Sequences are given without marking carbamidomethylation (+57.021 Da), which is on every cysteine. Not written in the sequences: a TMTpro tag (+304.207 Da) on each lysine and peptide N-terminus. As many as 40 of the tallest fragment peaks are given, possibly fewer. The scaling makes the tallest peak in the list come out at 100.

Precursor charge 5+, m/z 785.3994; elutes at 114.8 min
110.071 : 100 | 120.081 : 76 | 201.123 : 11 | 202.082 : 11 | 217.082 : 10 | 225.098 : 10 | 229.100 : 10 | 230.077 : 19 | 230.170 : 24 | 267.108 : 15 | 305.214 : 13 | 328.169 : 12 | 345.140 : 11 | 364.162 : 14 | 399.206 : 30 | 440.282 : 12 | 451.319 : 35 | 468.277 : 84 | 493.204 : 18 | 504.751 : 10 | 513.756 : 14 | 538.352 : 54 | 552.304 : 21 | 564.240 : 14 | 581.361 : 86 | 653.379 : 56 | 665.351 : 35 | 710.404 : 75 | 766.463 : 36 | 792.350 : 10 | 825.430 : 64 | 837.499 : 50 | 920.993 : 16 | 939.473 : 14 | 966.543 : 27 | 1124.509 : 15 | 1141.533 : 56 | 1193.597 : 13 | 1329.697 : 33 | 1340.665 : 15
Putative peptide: YLEDNSDLFSEQLSHPMVAIPEHEALDSK
Chance of being right: 99%
Mods: only the fixed ones; Theoretical neutral mass: 3921.9592 Da; Intensity explained: 93%; Bonds covered: 15 of 28; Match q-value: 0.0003; Observed mass: 3921.961 Da; Residues whose order the peaks leave open: S6-D7, L8-H15, P16-I20, P21-E22
Annotated peaks:
| m/z | ion |
|---|---|
| 110.071 | Imm-H |
| 581.361 | b2 |
| 468.277 | b1 |
| 120.081 | Imm-F |
| 710.404 | b3 |
| 825.430 | b4 |
| 1141.533 | b7 |
| 653.379 | y3 |
| 538.352 | y2 |
| 837.499 | y5 |
| 766.463 | y4 |
| 665.351 | y9^2+ |
| 451.319 | y1 |
| 1329.697 | y9 |
| 399.206 | internal PMVA |
| 966.543 | y6 |
| 552.304 | y7^2+ |
| 230.077 | internal DN |
| 493.204 | internal PEHE |
| 920.993 | y14^2+ |
| 267.108 | internal EH |
| 1124.509 | b7-NH3 |
| 939.473 | b5 |
| 364.162 | internal PEH |
| 564.240 | internal PEHEA |
| 305.214 | whole tag |
| 328.169 | internal PMV |
| 440.282 | a1 |
| 345.140 | internal SEQ |
| 201.123 | internal LS |
| 202.082 | internal NS |
| 229.100 | internal PM |
| 225.098 | internal SH |
| 217.082 | internal SE |

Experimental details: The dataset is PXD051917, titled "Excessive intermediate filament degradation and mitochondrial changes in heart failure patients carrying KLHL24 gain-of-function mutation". Taxon: Homo sapiens. Cleaved with trypsin. The instrument was Orbitrap Exploris 480, and the fragmentation method was HCD.